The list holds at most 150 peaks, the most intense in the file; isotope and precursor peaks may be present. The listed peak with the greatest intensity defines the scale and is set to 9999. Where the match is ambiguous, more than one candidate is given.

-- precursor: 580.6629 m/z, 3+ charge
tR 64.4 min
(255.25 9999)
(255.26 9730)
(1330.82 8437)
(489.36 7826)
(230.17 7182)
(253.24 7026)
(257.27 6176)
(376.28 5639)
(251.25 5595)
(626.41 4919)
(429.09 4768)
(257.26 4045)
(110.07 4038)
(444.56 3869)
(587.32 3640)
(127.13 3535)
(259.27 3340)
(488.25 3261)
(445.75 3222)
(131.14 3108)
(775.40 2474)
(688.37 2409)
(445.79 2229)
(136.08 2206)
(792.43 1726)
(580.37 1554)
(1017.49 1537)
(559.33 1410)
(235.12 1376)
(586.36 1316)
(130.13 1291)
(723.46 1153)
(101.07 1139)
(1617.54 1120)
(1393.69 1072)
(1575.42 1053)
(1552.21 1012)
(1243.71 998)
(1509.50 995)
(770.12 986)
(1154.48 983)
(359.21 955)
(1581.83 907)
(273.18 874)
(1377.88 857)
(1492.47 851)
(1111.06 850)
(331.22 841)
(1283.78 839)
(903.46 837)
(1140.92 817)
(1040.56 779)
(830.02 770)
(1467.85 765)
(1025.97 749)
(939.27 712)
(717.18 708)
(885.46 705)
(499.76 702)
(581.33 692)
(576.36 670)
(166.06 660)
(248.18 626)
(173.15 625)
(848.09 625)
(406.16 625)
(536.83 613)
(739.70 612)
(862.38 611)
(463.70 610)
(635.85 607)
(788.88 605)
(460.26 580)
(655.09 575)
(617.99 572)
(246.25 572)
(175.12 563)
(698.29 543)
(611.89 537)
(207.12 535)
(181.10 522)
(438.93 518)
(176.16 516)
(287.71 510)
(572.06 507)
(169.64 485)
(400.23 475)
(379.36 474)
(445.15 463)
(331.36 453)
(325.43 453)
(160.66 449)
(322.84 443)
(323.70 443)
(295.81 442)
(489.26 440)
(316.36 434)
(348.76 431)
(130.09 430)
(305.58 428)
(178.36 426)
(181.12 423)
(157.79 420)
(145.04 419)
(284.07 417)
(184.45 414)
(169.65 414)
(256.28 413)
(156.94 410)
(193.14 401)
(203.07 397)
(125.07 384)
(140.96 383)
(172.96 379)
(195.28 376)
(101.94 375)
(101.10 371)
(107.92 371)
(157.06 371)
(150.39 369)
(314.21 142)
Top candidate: (+229.16)-EEVTSQNPHLK(+229.16)
Estimated confidence: 0.99
Close rivals: n/a
Modified residues: a TMT 6/10/11-plex tag on the N-terminus and a TMT 6/10/11-plex tag on K11
Formula: C70[13C]8H128N18[15N]2O24
Source protein: GrpE protein homolog (A0A3Q2D0Z2)
Residues whose order the peaks leave open: none
Fragment assignments: [(376.28, "y1"), (489.36, "y2"), (626.41, "y3"), (723.46, "y4"), (359.21, "b1"), (488.25, "b2"), (587.32, "b3"), (688.37, "b4"), (775.40, "b5"), (903.46, "b6"), (1017.49, "b7"), (885.46, "b6-H2O"), (331.22, "a1"), (460.26, "a2"), (559.33, "a3"), (101.07, "immonium Q"), (110.07, "immonium H"), (230.17, "whole tag"), (127.13, "tag reporter"), (130.13, "tag reporter"), (131.14, "tag reporter"), (489.26, "b2 isotope")]

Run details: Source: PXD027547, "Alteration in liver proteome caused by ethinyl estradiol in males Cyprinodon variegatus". Sampled organism(s): Cyprinodon variegatus. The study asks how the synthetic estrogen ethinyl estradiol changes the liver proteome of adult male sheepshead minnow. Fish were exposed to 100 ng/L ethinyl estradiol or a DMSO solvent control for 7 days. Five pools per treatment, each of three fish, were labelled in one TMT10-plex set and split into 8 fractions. Conditions of this sample: run type: fraction series; material: liver; sex: male; TMT mix: 5 ethinyl estradiol 100 ng/L pools and 5 solvent control (DMSO) pools; time: 7 days exposure. Digest: trypsin. Spectra were acquired on LTQ Orbitrap Elite.